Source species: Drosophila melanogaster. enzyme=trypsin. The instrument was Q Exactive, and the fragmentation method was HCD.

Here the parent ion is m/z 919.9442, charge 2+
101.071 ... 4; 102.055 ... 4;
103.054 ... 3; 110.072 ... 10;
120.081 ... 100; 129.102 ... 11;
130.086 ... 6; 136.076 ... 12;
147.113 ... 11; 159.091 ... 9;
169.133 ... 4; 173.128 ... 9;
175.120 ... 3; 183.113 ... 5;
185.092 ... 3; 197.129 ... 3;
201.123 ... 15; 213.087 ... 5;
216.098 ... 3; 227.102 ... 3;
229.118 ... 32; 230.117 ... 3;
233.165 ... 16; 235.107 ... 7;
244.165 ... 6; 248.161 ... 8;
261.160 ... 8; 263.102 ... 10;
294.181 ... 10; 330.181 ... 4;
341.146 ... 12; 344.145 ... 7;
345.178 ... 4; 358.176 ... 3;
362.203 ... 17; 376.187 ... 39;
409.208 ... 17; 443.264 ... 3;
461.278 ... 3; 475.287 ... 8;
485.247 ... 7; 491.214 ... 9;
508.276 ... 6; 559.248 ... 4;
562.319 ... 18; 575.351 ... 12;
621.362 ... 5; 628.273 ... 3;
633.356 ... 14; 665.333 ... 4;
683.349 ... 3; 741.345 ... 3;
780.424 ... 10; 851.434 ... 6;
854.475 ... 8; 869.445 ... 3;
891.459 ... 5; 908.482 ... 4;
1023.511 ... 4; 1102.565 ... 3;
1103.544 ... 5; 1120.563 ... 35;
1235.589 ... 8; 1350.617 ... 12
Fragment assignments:
147.11  y1 +K
248.16  y2 +T
362.20  y3 +N
475.29  y4 +I
562.32  y5 +S
633.36  y6 +A
780.42  y7 +F
908.48  y8 +Q
1023.51  y9 +D
1120.56  y10 +P
1235.59  y11 +D
1350.62  y12 +D
229.12  b2 +LD
376.19  b3 +F
129.10  y1-H2O
130.09  y1-NH3
345.18  y3-NH3
891.46  y8-NH3
1103.54  y10-NH3
358.18  b3-H2O
201.12  a2
185.09  DP-CO internal
213.09  DP internal
216.10  NT internal
233.17  FL-CO internal
235.11  DF-CO internal
261.16  FL internal
263.10  DF internal
341.15  PDQ internal
344.15  LDD internal
491.21  DFLD internal
559.25  PDQFA internal
101.07  immonium Q
120.08  immonium F
Possible identities:
1. LDFLDDPDQFASINTK (confidence 0.99)
PTMs: none
Formula: C82H123N19O29
Intensity explained: 72%
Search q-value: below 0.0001
Organism: Drosophila melanogaster
Order taken from the database: L1-D2